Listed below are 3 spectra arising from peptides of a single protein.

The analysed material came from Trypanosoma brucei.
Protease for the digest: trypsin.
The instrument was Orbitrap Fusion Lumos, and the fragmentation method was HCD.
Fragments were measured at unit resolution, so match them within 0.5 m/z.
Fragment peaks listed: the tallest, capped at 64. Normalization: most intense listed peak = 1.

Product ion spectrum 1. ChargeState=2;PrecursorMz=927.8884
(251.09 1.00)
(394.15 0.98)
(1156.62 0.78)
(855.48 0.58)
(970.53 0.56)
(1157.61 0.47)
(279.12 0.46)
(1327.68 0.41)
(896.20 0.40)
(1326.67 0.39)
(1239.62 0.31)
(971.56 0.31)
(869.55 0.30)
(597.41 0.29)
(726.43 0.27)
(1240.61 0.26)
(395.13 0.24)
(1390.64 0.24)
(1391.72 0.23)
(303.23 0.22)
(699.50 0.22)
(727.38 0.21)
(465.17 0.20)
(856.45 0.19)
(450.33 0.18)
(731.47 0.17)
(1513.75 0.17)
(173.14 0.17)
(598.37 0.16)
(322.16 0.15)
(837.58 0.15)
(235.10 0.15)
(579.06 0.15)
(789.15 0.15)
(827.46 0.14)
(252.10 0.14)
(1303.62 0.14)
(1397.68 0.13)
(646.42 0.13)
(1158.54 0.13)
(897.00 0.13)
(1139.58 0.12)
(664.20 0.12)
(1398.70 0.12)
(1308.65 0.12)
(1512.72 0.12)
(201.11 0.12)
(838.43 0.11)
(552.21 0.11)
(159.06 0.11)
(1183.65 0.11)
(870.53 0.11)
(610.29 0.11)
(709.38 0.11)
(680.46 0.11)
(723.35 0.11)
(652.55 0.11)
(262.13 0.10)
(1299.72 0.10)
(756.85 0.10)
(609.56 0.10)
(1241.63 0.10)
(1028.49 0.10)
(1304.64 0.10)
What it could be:
1. DYDASM(ox)WDEEFFRK (99%)
Fragment assignments: [(159.06, "imm. W"), (251.09, "a2"), (262.13, "b2-NH3"), (279.12, "b2"), (303.23, "y2"), (394.15, "b3"), (395.13, "b3 isotope"), (450.33, "y3"), (465.17, "b4"), (552.21, "b5"), (579.06, "y8²⁺"), (597.41, "y4"), (652.55, "y9²⁺"), (709.38, "y5-NH3"), (726.43, "y5"), (731.47, "y11²⁺"), (789.15, "y12²⁺"), (855.48, "y6"), (856.45, "y6 isotope"), (970.53, "y7"), (971.56, "y7 isotope"), (1139.58, "y8-NH3"), (1156.62, "y8"), (1157.61, "y8 isotope"), (1303.62, "y9"), (1304.64, "y9 isotope"), (1390.64, "y10"), (1391.72, "y10 isotope")]

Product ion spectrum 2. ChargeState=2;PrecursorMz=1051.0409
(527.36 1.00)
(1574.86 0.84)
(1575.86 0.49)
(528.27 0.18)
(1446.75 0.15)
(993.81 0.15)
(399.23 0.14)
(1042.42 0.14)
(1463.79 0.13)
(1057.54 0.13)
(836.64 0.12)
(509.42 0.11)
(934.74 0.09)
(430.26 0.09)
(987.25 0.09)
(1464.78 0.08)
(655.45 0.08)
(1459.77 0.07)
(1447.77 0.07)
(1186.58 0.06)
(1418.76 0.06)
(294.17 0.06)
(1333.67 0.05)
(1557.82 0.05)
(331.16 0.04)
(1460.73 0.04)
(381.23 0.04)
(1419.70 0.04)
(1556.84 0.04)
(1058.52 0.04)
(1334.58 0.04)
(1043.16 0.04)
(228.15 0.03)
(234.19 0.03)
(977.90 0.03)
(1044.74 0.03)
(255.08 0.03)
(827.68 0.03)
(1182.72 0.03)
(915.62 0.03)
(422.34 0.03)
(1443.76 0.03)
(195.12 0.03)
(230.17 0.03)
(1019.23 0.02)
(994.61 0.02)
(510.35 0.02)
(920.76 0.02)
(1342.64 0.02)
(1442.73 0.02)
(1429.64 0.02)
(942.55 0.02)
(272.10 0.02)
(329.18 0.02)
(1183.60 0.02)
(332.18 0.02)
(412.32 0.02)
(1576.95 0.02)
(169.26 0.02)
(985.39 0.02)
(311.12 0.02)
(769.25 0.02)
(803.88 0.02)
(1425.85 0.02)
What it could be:
1. DRPVNSWSDEFLKPPVSK (99%)
Fragment assignments: [(234.19, "y2"), (255.08, "b2-NH3"), (272.10, "b2"), (412.32, "y4-H2O"), (430.26, "y4"), (509.42, "y5-H2O"), (527.36, "y5"), (528.27, "y5 isotope"), (655.45, "y6"), (836.64, "b14²⁺"), (915.62, "y8"), (934.74, "b16²⁺"), (942.55, "b8"), (993.81, "y17²⁺"), (1042.42, "precursor-H2O²⁺"), (1044.74, "y9"), (1057.54, "b9"), (1058.52, "b9 isotope"), (1186.58, "b10"), (1333.67, "b11"), (1334.58, "b11 isotope"), (1418.76, "a12"), (1429.64, "b12-NH3"), (1446.75, "b12"), (1447.77, "b12 isotope"), (1556.84, "b13-H2O"), (1557.82, "b13-NH3"), (1574.86, "b13"), (1575.86, "b13 isotope")]

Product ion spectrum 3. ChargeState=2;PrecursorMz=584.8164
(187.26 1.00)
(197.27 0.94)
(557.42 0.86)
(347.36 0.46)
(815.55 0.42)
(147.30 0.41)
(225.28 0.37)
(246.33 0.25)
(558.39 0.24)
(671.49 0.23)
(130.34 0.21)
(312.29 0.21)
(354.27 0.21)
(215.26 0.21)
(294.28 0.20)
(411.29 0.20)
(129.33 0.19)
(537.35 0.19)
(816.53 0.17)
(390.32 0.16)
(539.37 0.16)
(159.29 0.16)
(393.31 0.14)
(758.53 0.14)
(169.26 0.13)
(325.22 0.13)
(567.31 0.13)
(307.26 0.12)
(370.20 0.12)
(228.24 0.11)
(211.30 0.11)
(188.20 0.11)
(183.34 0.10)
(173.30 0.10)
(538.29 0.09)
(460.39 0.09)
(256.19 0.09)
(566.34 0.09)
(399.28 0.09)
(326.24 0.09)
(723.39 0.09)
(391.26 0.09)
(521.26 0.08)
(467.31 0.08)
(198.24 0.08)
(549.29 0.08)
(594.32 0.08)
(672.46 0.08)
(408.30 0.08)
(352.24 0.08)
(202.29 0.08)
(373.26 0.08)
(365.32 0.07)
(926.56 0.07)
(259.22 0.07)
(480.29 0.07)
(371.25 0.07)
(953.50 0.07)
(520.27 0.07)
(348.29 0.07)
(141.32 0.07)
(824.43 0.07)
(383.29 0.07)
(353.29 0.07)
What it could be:
1. (pyro)-QLEGSNPLTVK (99%)
Fragment assignments: [(147.30, "y1"), (197.27, "a2"), (225.28, "b2"), (228.24, "y2-H2O"), (246.33, "y2"), (347.36, "y3"), (354.27, "b3"), (383.29, "a4"), (393.31, "b4-H2O"), (408.30, "y8²⁺"), (411.29, "b4"), (460.39, "y4"), (480.29, "b5-H2O"), (557.42, "y5"), (558.39, "y5 isotope"), (594.32, "b6-H2O"), (671.49, "y6"), (672.46, "y6 isotope"), (758.53, "y7"), (815.55, "y8"), (816.53, "y8 isotope"), (926.56, "y9-H2O")]

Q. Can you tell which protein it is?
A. Reiske iron-sulfur protein, mitochondrial (Tb09.211.4700, Q38D40).

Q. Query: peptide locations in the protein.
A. QLEGSNPLTVK (24-34), DRPVNSWSDEFLKPPVSK (35-52), DYDASMWDEEFFRK (102-115).

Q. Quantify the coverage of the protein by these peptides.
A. The peptides cover 43 of the 297 residues, i.e. 14%.